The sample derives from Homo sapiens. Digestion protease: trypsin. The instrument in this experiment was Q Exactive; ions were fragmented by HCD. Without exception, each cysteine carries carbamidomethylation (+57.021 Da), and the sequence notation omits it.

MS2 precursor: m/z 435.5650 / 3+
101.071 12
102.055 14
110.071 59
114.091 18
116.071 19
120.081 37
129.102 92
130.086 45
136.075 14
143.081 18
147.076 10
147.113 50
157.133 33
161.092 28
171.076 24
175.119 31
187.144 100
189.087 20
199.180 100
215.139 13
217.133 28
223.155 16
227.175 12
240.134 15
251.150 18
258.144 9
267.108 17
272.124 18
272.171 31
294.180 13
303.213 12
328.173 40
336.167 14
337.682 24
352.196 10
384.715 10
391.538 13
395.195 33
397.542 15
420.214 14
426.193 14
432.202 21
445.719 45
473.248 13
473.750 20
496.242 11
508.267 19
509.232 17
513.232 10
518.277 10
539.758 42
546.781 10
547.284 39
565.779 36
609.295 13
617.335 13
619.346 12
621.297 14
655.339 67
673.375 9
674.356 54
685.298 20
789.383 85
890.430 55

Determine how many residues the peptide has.
Residues: 12.

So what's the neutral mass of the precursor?
With 1.00728 as the proton mass, (m/z − 1.00728) × 3 = 1303.673 Da.

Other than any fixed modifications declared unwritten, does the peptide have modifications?
Yes, the peptide has deamidation on N6.

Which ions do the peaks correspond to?
y1 147.113 | y2 303.213 | y5 617.335 | y6 674.356 | y6^2+ 337.682 | y7 789.383 | y7^2+ 395.195 | y8 890.430 | y8^2+ 445.719 | y9^2+ 496.242 | y10^2+ 539.758 | b2 227.175 | y1-H2O 129.102 | y1-NH3 130.086 | a2 199.180 | imm. Q 101.071 | imm. E 102.055

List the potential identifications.
IISTTN[+0.9840]GGQERK
Confidence in the match: almost certain, 99%

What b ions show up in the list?
b2.

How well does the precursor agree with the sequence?
m/z (calc) = 435.5650; error = 0.0 ppm.